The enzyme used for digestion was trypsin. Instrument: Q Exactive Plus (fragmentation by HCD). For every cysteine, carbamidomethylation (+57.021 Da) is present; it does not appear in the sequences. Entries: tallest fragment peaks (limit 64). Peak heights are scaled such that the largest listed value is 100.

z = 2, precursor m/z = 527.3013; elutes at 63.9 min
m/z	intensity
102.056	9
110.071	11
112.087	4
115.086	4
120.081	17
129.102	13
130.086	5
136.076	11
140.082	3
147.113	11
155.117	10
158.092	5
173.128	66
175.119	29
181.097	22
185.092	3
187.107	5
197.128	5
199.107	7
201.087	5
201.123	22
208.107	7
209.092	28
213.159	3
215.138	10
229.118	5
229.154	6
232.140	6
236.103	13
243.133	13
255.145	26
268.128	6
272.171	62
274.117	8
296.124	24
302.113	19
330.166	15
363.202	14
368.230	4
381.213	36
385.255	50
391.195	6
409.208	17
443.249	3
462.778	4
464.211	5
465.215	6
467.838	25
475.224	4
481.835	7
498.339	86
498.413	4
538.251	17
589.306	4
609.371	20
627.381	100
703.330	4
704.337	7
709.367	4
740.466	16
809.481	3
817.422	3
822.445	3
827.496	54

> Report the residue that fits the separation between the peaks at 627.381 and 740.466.
The two peaks differ by 113.085; this matches leucine or isoleucine (L/I), residue mass 113.084.

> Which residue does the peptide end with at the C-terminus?
Arginine (R).

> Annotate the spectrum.
y1 +R	175.119
y2 +P	272.171
y3 +L	385.255
y4 +I	498.339
y5 +E	627.381
y6 +L	740.466
y7 +S	827.496
y8^2 +P	462.778
y1-NH3	158.092
y2-NH3	255.145
y3-NH3	368.230
y5-H2O	609.371
y7-H2O	809.481
b2-H2O	209.092
b3-H2O	296.124
b4-H2O	409.208
b5-H2O	538.251
a1	102.056
a2	199.107
int. SL-CO	173.128
int. PS	185.092
int. SL	201.123
int. LE-CO	215.138
int. LE	243.133
int. SLE	330.166
int. SLEI	443.249
imm(R-NH3)	112.087

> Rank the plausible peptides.
EPSLEILPR - 99%

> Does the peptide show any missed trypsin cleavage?
None present.